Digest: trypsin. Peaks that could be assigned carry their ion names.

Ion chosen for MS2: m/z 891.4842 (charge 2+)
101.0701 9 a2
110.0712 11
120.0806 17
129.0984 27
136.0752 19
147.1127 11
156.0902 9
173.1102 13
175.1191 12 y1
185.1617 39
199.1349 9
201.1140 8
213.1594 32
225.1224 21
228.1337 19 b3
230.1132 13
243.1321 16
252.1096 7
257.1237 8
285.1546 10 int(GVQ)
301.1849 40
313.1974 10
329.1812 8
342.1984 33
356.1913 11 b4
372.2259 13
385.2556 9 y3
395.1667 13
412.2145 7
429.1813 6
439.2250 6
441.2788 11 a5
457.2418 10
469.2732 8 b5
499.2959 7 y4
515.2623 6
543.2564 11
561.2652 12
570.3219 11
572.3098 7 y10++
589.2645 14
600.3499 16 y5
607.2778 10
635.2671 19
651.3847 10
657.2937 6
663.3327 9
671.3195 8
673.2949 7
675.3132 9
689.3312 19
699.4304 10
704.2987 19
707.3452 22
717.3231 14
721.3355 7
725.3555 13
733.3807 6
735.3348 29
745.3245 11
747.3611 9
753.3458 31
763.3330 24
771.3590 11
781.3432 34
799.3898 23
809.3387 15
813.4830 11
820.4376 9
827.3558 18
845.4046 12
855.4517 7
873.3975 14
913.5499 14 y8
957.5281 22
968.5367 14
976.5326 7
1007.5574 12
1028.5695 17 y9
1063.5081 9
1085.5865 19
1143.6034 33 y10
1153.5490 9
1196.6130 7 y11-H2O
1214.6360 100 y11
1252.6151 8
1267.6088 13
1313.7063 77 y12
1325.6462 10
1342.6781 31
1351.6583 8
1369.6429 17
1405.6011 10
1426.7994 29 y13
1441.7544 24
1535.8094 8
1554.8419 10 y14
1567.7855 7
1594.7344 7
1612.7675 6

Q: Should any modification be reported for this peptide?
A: No, nothing to report.

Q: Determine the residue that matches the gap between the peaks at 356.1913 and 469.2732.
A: Here the gap is 113.0819, a match for leucine or isoleucine (L/I) with its residue mass of 113.0841.

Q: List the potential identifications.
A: AGVQIVADDLTVTNPLR
Probability correct: 0.90